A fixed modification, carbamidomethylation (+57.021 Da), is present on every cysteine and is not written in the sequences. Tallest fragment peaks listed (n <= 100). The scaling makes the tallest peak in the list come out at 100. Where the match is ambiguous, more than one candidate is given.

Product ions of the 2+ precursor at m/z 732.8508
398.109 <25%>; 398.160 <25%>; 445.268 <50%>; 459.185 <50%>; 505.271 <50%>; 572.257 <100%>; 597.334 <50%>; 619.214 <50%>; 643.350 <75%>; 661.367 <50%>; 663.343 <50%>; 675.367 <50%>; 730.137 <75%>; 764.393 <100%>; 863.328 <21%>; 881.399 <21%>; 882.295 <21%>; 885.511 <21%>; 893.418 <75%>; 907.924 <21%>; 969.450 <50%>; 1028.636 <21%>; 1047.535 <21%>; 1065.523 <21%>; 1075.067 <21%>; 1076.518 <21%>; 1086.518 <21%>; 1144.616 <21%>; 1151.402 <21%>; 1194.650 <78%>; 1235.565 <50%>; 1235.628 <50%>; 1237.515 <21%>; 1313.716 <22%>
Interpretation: TQDNLETASGSVSR [90%]
Formula: C57H97N19O26 | Precursor error: +1.3 ppm | Intensity explained: 33% | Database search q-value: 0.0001 | Neutral mass: 1463.687 Da
Annotation:
505.271: y5
663.343: y7
764.393: y8
893.418: y9
1235.565: y12
459.185: b4
572.257: b5

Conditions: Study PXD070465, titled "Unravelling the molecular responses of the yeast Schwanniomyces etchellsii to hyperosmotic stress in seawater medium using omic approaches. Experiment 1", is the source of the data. The sample: organism: Schwanniomyces etchellsii; strain: CECT 11406; material: yeast cells. The digestion used trypsin. Instrument: TripleTOF 6600+.